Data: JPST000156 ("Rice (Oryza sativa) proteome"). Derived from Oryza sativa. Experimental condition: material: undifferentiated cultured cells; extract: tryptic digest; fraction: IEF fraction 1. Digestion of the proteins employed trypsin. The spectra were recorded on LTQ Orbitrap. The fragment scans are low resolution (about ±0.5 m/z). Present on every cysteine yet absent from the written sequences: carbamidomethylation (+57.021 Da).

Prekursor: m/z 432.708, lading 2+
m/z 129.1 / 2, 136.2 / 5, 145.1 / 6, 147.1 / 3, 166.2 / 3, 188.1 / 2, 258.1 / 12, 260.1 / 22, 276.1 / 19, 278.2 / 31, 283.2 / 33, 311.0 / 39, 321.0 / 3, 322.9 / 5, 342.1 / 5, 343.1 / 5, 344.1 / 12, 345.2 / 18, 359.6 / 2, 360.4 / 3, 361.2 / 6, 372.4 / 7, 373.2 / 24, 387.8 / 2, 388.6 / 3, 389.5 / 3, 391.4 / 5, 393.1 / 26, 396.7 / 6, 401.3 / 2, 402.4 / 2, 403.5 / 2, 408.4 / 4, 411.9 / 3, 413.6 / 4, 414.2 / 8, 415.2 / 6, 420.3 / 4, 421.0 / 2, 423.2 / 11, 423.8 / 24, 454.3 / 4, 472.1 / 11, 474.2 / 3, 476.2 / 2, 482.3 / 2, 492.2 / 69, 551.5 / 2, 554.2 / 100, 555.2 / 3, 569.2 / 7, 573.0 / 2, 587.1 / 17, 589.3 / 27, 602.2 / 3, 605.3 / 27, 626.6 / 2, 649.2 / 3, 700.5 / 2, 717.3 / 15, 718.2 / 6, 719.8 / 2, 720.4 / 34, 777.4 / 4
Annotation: 147.1: y(1) | 278.2: y(2) | 393.1: y(3) | 492.2: y(4) | 605.3: y(5) | 720.4: y(6) | 777.4: y(7) | 145.1: b(2) | 260.1: b(3) | 373.2: b(4) | 472.1: b(5) | 587.1: b(6) | 474.2: y(4)-H2O | 454.3: b(5)-H2O | 569.2: b(6)-H2O | 345.2: a(4) | 423.8: prec-H2O^2+
ID: SGDIVDMK
Conf.: confident
Formula: C35H61N9O14S; Theoretical neutral mass: 863.4059 Da; Cleavages seen: 7 of 7; Observed mass: 863.401 Da